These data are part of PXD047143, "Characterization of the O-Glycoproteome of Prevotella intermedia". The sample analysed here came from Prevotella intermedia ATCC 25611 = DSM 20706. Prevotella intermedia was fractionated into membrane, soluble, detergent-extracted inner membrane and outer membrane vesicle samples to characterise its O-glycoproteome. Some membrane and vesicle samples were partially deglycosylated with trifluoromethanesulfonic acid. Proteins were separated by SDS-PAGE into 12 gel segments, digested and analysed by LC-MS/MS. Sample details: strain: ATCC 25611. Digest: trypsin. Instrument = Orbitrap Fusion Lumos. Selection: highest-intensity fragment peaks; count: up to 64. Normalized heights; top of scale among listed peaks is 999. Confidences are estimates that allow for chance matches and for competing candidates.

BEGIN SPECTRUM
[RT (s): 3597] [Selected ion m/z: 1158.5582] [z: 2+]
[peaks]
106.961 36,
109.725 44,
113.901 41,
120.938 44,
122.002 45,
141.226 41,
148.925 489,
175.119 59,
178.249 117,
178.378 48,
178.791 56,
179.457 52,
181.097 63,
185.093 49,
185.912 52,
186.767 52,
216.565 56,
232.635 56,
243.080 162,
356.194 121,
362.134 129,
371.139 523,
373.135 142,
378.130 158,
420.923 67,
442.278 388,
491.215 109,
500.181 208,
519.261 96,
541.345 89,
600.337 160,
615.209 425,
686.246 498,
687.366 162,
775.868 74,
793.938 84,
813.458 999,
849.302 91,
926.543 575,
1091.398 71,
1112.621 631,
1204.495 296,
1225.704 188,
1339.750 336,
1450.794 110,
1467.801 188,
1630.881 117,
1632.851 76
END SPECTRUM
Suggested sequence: C(pyrocam)VQEDAYQNLWIGTNVGPLR, medium
Measured neutral mass: 2315.102 Da
Fragment assignments: 813.46 y8, 1112.62 y10, 926.54 y9, 371.14 b3, 686.25 b6, 615.21 b5, 442.28 y4, 1339.75 y12, 1204.50 b10, 500.18 b4, 1467.80 y13, 1225.70 y11, 243.08 b2, 373.14 internal-QED, 356.19 internal-QNL, 1630.88 y14, 849.30 b7, 541.35 y5, 175.12 y1